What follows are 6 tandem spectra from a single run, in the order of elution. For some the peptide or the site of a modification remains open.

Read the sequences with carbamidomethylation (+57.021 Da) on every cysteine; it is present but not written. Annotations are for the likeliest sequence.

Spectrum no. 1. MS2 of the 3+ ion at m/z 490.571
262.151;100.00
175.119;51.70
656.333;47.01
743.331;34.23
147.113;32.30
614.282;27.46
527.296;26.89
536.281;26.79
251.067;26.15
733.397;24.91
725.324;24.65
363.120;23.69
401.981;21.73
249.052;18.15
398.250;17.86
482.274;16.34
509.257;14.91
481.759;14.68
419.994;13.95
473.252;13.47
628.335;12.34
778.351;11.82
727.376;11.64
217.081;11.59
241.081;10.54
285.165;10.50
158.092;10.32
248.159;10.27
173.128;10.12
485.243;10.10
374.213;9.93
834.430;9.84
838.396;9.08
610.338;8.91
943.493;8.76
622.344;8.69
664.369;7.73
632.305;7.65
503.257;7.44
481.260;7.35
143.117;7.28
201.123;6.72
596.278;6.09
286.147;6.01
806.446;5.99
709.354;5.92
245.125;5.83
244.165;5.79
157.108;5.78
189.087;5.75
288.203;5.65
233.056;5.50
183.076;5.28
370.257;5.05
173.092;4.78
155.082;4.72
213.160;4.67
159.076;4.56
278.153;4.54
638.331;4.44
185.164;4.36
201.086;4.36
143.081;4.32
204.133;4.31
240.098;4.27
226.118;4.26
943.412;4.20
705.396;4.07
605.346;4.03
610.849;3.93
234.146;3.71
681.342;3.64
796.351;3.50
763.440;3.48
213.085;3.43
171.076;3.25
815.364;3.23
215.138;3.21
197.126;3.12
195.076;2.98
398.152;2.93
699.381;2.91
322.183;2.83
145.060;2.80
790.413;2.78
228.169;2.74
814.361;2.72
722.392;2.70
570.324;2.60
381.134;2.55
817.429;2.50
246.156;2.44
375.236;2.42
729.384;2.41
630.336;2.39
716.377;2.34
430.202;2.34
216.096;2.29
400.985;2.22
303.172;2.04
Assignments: y1 +R at 175.119 | y2 +Q at 303.172 | y3 +A at 374.213 | y4 +E at 503.257 | y5 +E(-h2o) at 614.282 | y6 +E at 743.331 | y7 +A at 814.361 | y8 +E at 943.412 | b2 +RQ at 285.165 | b3 +L at 398.250 | b4 +E at 527.296 | b5 +E at 656.333 | b6 +A at 727.376 | y1-H2O at 157.108 | y1-NH3 at 158.092 | y2-NH3 at 286.147 | y4-H2O at 485.243 | y5-H2O at 596.278 | y6-H2O at 725.324 | y7-H2O at 796.351 | b5-H2O at 638.331 | b6-H2O at 709.354 | b7-H2O at 838.396 | a3 at 370.257 | a6 at 699.381
Sequences that fit: {"RQLEEAEE(-h2o)EAQR": 0.55, "RQLEEAE(-h2o)EEAQR": 0.30}
Localization is not certain.
Precursor neutral mass: 1468.691 Da

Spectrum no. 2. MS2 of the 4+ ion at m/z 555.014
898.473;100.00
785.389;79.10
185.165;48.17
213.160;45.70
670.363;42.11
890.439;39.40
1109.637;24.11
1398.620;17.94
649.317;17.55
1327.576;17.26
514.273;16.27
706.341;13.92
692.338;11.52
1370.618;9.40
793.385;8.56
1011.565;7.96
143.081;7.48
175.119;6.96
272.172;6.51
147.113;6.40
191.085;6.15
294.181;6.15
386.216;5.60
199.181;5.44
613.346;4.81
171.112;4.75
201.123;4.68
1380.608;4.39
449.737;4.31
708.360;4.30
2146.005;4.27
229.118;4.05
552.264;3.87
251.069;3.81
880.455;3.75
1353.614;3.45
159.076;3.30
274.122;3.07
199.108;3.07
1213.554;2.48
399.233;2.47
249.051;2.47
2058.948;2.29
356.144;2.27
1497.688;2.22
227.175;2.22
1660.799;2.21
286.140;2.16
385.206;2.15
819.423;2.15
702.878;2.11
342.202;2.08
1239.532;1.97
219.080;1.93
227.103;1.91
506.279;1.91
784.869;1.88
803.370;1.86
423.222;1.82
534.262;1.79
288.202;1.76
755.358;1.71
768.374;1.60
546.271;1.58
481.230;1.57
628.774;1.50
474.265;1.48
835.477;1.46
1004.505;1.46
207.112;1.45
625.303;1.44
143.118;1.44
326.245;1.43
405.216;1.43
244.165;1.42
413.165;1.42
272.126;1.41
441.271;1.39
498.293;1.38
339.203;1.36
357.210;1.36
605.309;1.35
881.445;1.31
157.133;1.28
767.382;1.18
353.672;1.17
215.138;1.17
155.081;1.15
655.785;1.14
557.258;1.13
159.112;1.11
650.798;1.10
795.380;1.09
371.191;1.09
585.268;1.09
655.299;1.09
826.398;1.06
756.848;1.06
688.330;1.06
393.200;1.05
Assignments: no ion series assigned
Sequences that fit: unassigned
Precursor neutral mass: 2216.027 Da

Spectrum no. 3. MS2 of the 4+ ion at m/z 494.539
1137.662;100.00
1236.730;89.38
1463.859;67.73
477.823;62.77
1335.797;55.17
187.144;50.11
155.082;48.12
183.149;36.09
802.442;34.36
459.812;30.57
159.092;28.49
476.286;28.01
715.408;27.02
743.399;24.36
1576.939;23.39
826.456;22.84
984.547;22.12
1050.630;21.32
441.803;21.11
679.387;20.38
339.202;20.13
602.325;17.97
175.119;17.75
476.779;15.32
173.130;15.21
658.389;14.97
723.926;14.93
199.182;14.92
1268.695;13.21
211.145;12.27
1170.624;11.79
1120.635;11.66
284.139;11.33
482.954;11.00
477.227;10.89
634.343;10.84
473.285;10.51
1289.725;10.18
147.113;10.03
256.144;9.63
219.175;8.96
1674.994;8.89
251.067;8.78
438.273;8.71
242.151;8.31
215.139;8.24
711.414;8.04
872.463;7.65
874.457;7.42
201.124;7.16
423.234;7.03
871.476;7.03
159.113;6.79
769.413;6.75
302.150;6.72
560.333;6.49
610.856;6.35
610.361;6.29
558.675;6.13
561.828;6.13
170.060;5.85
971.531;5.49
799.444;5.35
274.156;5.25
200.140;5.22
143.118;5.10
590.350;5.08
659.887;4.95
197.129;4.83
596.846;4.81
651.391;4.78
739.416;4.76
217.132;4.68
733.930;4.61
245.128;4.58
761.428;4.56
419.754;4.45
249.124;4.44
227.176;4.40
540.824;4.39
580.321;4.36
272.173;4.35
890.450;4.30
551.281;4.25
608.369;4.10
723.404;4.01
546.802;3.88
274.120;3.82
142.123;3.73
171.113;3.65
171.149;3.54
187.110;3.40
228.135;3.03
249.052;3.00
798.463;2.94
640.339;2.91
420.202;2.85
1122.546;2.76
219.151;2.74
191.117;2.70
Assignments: y1 +R at 175.119 | y2 +P at 272.173 | y9 2+ at 476.286 | y10 +V at 1050.630 | y11 +S at 1137.662 | y12 +V at 1236.730 | y13 +V at 1335.797 | y14 +Q at 1463.859 | y15 +L at 1576.939 | y16 3+ +P at 558.675 | b2 +GP at 155.082 | b3 +F at 302.150 | b6 +PLQ at 640.339 | b7 +V at 739.416 | y11-H2O 2+ at 560.333 | y12-NH3 2+ at 610.361 | y13-NH3 2+ at 659.887 | y14-NH3 2+ at 723.926 | b3-H2O at 284.139 | a3 at 274.156 | int(PLQ) at 339.202 | int(PLQV) at 438.273
Sequences that fit: {"GPFPLQVVSVGGPAR(me)GR(me)PR": 0.60}
Precursor neutral mass: 1974.127 Da

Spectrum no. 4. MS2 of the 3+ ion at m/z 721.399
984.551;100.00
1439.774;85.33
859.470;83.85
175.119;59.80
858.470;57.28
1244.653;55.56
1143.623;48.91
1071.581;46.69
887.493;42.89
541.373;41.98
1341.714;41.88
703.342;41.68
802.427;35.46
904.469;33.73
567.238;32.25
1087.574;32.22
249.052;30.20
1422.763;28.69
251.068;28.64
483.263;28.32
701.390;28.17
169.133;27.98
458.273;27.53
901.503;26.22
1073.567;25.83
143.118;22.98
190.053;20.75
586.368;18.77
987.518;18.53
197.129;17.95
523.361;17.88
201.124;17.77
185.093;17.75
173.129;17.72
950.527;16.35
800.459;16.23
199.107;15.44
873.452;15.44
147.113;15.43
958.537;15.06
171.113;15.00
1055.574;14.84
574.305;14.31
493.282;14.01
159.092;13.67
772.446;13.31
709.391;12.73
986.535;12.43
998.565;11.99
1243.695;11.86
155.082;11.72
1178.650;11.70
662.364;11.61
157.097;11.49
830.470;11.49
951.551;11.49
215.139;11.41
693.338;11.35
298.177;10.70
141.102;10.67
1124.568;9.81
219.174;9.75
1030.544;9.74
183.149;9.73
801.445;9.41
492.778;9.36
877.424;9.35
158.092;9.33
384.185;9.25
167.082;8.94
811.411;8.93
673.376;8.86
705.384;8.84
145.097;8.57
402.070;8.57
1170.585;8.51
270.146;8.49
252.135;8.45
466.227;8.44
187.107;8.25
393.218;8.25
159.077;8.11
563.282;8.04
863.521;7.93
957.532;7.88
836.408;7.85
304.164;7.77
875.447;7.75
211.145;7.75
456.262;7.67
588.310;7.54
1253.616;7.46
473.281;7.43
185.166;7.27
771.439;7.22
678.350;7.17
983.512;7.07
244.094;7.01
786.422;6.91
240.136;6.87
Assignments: y1 +R at 175.119 | y4 +ANI at 473.281 | y5 +I at 586.368 | y6 +D at 701.390 | y7 +V at 800.459 | y8 +S at 887.493 | y9 +P at 984.551 | y9 2+ at 492.778 | y10 +A at 1055.574 | y15 2+ at 811.411 | b5 at 541.373 | b8 +PPQ at 863.521 | b11 +EDA at 1178.650 | y1-NH3 at 158.092 | y4-NH3 at 456.262 | b5-H2O at 523.361 | int(ATP-H2O) at 252.135 | int(ATP) at 270.146 | int(PPQED) at 567.238
Sequences that fit: {"K(me)ILATPPQEDAPSVDIANIR": 0.90}
Modified residues: methylation on K1
Monoisotopic mass: 2161.1743 Da
Cleavages seen: 10 of 19
Precursor neutral mass: 2161.175 Da

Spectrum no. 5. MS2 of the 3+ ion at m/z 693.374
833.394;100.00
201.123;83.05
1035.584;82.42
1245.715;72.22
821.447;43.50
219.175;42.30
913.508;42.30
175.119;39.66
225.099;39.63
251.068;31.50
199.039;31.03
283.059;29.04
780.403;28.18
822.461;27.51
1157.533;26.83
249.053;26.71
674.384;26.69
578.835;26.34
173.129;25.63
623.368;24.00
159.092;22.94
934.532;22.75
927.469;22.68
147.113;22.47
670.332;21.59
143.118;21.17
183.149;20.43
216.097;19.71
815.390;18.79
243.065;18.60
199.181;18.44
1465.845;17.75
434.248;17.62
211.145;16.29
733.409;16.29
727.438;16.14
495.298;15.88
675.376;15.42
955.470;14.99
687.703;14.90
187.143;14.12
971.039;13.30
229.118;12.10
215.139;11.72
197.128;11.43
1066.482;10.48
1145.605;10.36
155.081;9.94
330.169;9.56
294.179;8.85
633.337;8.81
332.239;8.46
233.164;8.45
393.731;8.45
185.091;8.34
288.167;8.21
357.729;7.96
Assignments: y1 +R at 175.119 | y5 at 674.384 | y6 +F at 821.447 | y7 +L at 934.532 | y8 +T at 1035.584 | y10 +PI at 1245.715 | y10 2+ at 623.368 | y12 2+ +GY at 733.409 | y16 2+ at 971.039 | b2 +HS at 225.099 | b6 at 670.332 | b7 +Y at 833.394 | b7-H2O at 815.390 | precursor-NH3 3+ at 687.703
Sequences that fit: {"HSQFIGYPITLFVEK(me)ER": 0.70, "HSQFIGYPITLFVE(me)KER": 0.10, "HSQFIGYPITLFVEKE(me)R": 0.10}
Localization is not certain.
Precursor neutral mass: 2077.100 Da

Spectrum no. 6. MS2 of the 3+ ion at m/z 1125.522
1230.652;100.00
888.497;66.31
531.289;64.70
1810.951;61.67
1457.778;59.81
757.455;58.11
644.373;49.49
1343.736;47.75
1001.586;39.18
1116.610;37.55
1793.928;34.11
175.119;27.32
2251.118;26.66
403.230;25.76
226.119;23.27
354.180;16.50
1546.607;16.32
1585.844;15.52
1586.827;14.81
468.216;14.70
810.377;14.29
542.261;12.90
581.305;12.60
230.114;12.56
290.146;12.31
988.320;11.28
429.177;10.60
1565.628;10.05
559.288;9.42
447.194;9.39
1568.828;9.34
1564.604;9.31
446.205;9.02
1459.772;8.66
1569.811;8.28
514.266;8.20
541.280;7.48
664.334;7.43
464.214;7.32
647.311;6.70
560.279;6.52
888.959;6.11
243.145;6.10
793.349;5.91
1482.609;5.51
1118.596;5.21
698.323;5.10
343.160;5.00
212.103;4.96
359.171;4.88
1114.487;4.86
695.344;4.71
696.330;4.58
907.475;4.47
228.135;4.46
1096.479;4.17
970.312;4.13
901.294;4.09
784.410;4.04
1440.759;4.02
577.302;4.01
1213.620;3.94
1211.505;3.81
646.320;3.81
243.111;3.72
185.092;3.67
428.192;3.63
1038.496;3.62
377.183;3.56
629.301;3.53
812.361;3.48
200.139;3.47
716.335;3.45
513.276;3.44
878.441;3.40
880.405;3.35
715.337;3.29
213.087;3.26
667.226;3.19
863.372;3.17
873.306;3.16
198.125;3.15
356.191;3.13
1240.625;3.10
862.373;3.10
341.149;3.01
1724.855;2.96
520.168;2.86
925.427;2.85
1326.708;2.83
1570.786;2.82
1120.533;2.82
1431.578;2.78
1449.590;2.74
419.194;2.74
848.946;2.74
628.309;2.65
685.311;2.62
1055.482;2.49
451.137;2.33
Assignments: y1 +R at 175.119 | y2 +D at 290.146 | y3 +L at 403.230 | y4 +Q at 531.289 | y5 +L at 644.373 | y6 +L at 757.455 | y7 +M at 888.497 | y8 +L at 1001.586 | y9 +D at 1116.610 | y10 +N at 1230.652 | y11 +L at 1343.736 | y12 +N at 1457.778 | y13 +Q at 1585.844 | y15 +PQ at 1810.951 | b2 +QT at 230.114 | b3 +F at 377.183 | b4 +S at 464.214 | b5 +I at 577.302 | b6 +S at 664.334 | b13 at 1449.590 | b14 +D at 1564.604 | y4-H2O at 513.276 | y4-NH3 at 514.266 | y10-NH3 at 1213.620 | y11-NH3 at 1326.708 | y12-NH3 at 1440.759 | y13-H2O 2+ at 784.410 | y14-NH3 2+ at 848.946 | y15-NH3 at 1793.928 | b2-H2O at 212.103 | b2-NH3 at 213.087 | b3-H2O at 359.171 | b4-H2O at 446.205 | b5-H2O at 559.288 | b6-H2O at 646.320 | b13-H2O at 1431.578 | b14-H2O at 1546.607 | int(PQ-CO) at 198.125 | int(NL-CO) at 200.139 | int(PQ) at 226.119 | int(NL) at 228.135 | int(QN) at 243.111 | int(DPQ) at 341.149 | int(LND) at 343.160 | int(PQQ) at 354.180 | int(QNL) at 356.191 | int(PQQNL) at 581.305 | int(PQQNLN) at 695.344
Sequences that fit: {"QTFSISSM(ox)SEN(deam)GYDPQQNLNDLMLLQLDR": 0.95}
Modified residues: oxidation on M8 and deamidation on N11
Monoisotopic mass: 3373.5442 Da
Cleavages seen: 20 of 28
Precursor neutral mass: 3373.544 Da

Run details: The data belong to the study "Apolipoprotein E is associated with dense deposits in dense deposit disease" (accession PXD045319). Sample species: Homo sapiens. Sample conditions: material: laser-microdissected glomeruli (FFPE kidney biopsy); clinical group: C3 glomerulonephritis. Protease: trypsin.